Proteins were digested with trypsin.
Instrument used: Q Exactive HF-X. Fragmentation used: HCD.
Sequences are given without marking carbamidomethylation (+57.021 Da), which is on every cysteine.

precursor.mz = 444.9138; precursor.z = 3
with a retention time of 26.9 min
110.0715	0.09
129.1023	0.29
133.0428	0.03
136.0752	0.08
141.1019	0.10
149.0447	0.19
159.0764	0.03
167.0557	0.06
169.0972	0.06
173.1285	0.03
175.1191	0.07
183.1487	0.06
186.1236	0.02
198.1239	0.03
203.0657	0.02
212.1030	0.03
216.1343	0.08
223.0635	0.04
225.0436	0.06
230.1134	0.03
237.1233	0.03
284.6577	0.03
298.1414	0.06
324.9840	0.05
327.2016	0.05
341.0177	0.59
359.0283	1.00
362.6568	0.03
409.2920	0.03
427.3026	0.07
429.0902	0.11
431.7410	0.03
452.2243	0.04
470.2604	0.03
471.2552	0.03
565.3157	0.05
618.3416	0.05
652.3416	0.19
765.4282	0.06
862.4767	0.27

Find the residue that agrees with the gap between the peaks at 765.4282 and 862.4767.
A difference of 97.0485 is observed; it matches proline (P), residue mass 97.0528.

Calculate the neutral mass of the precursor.
1331.720 Da, found by subtracting 1.00728 from the m/z and multiplying the difference by 3.

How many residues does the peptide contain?
12 residues.

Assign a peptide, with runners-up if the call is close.
PASSKPISINYR, very strong

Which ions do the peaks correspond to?
136.0752,immonium Y
141.1019,a2
169.0972,b2
175.1191,y1
284.6577,b6^2
431.7410,y7^2
452.2243,y3
471.2552,b5
565.3157,y4
618.3416,y11^2
652.3416,y5
765.4282,y6
862.4767,y7

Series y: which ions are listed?
y1, y3, y4, y5, y6, y7 and y11.